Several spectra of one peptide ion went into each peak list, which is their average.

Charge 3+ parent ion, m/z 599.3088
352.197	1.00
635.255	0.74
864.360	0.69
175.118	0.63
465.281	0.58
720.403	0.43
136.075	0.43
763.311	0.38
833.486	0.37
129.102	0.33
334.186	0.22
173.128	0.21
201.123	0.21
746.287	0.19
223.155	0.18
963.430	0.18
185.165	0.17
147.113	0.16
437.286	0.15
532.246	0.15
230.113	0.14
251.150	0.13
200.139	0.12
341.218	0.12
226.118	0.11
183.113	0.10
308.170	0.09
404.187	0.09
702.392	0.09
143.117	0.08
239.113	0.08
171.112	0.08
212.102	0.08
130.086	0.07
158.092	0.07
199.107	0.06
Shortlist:
1) ITHIPTGIVTQCQNDR (99%)
Mods: none | Formula: C75H126N24O25S | Calculated monoisotopic mass: 1794.9047 Da | Cleavages seen: 10 of 15 | Protein: Peptide chain release factor RF2 (prfB, P07012) | Protein positions: 263-278 | Protein's organism: Escherichia coli | Order taken from the database: I1-H3, P5-G7, N14-D15
Ion assignments:
143.117 → internal GI-CO
158.092 → y1-NH3
171.112 → internal GI
173.128 → internal VT-CO
175.118 → y1
183.113 → internal VT-H2O
199.107 → internal PT
201.123 → internal VT
212.102 → internal TQ-H2O
223.155 → internal HI-CO
230.113 → internal TQ
239.113 → internal TH
251.150 → internal HI
334.186 → b3-H2O
352.197 → b3
404.187 → y3
437.286 → a4
465.281 → b4
532.246 → y4
635.255 → y5
702.392 → b7-H2O
720.403 → b7
746.287 → y6-NH3
763.311 → y6
833.486 → b8
864.360 → y7
963.430 → y8

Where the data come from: Sample organism: Escherichia coli. Peptides were fragmented with HCD.